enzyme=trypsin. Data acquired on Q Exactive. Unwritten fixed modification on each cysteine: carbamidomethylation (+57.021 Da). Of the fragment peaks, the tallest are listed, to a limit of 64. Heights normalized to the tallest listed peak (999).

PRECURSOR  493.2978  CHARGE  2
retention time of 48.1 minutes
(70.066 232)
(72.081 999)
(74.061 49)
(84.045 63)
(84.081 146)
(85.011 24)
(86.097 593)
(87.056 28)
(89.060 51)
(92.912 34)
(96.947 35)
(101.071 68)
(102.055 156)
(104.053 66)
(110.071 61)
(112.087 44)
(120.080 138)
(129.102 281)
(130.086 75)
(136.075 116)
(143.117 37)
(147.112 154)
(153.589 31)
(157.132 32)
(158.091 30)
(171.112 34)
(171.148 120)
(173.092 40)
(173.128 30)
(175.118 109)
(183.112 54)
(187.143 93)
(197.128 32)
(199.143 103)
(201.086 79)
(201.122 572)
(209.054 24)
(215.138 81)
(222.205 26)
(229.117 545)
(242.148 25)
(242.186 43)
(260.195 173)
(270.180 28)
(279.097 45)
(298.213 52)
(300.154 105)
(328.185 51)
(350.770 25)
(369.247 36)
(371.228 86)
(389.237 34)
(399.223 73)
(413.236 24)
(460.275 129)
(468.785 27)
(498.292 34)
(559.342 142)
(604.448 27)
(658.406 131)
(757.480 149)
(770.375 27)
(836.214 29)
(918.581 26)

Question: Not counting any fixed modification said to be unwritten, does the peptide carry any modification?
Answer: No.

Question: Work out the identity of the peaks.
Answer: 147.112: y1 +K, 260.195: y2 +L, 389.237: y3 +E, 460.275: y4 +A, 559.342: y5 +V, 658.406: y6 +V, 757.480: y7 +V, 229.117: b2 +VE, 328.185: b3 +V, 129.102: y1-H2O, 130.086: y1-NH3, 242.186: y2-H2O, 371.228: y3-H2O, 201.122: a2, 143.117: int(VA-CO), 171.112: int(VA), 171.148: int(VV-CO), 173.092: int(AE-CO), 199.143: int(VV), 201.086: int(AE), 270.180: int(VVA), 298.213: int(VVV), 300.154: int(VAE), 369.247: int(VVVA), 399.223: int(VVAE), 413.236: int(VAEL), 72.081: V immonium, 84.045: E-H2O immonium, 84.081: K-NH3 immonium, 86.097: L/I immonium, 102.055: E immonium

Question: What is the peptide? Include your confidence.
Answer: VEVVVAELK (99%)

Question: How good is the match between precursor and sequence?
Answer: By calculation the m/z is 493.3001, which means an error of -4.6 ppm.

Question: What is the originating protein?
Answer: Chaperonin GroEL (groEL, A0A0K2G9S5), residues 123 to 131.

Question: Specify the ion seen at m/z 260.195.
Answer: m/z 260.195 corresponds to y2, i.e. the last 2 residues (LK), charge 1+.